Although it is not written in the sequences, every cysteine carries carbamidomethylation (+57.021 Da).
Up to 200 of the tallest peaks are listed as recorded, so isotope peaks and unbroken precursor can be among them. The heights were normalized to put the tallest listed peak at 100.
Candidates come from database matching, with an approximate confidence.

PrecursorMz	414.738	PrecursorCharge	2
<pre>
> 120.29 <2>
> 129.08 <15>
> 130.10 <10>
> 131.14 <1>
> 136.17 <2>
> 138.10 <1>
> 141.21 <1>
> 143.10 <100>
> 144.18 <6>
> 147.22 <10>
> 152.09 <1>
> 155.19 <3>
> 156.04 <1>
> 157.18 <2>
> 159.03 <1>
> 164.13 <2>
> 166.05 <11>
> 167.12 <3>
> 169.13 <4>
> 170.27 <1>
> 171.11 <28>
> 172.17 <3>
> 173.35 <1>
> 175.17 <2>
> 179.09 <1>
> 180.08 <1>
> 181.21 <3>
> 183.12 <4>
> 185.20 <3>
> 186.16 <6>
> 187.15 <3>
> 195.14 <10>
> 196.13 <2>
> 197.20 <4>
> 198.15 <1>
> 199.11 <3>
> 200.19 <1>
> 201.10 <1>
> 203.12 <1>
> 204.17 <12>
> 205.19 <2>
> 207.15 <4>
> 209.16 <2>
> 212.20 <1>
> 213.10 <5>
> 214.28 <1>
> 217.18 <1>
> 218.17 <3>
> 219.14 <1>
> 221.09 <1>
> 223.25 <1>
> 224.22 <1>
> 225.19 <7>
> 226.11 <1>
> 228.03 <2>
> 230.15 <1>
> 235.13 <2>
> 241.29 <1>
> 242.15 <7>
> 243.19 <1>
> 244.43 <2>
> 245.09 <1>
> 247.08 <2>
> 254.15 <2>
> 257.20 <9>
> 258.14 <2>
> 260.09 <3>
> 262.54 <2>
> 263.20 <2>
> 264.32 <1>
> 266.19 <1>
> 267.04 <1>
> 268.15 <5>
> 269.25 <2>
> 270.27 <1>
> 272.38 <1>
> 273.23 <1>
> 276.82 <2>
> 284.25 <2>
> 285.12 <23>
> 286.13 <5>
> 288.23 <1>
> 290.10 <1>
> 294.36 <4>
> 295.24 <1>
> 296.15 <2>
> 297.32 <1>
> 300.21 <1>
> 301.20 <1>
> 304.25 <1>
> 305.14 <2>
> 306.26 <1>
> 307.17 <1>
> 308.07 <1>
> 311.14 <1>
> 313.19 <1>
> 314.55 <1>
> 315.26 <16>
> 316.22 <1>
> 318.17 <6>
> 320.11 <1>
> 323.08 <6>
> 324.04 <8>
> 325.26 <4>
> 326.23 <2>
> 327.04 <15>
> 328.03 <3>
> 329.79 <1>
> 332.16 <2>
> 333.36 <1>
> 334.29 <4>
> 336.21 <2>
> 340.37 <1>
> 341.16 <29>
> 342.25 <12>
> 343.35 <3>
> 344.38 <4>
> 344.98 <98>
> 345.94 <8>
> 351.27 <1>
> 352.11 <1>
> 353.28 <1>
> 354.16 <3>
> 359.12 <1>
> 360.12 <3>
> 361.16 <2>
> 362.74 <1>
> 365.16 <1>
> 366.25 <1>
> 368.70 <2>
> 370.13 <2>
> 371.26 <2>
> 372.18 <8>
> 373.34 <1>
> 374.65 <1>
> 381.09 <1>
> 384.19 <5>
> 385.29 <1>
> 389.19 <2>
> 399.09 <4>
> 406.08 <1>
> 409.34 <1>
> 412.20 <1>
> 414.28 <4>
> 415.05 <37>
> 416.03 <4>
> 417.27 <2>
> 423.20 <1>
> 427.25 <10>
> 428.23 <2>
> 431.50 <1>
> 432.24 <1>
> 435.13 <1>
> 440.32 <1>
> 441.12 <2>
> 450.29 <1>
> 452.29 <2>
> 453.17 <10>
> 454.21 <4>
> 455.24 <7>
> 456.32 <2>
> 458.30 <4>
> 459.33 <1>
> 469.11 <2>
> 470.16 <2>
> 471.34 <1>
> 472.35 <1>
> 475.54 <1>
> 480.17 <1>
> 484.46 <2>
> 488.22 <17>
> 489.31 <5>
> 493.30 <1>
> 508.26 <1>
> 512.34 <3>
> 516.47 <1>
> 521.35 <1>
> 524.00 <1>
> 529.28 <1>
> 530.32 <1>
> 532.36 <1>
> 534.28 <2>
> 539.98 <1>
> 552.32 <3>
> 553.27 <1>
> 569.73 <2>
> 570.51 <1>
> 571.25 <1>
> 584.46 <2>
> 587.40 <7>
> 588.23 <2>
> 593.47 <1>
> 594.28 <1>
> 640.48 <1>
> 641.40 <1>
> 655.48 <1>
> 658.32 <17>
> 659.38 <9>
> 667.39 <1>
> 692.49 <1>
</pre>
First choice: GLAVFHGK, almost certain
Mods: none
Formula: C39H61N11O9
Monoisotopic mass: 827.4654 Da
Bonds covered: 4 of 7
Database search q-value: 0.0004
Taxon: Homo sapiens
Residues the ladder does not order: G1-L2, V4-H6
Assignments: y1 = 147.22, y2 = 204.17, y6 = 658.32, b2 = 171.11, b3 = 242.15, y1-H2O = 129.08, a2 = 143.10, y3 or b4 = 341.16, y4 or b5 = 488.22, y6 13C = 659.38

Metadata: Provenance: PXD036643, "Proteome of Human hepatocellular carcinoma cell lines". The sample under study is from Homo sapiens. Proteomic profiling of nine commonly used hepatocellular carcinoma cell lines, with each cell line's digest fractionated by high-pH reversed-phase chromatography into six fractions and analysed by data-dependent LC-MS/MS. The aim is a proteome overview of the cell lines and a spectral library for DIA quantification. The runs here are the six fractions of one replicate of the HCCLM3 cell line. The proteins were cleaved with trypsin. Fragmentation: HCD; instrument: Q Exactive HF. Expect fragment mass errors of up to 0.5 m/z.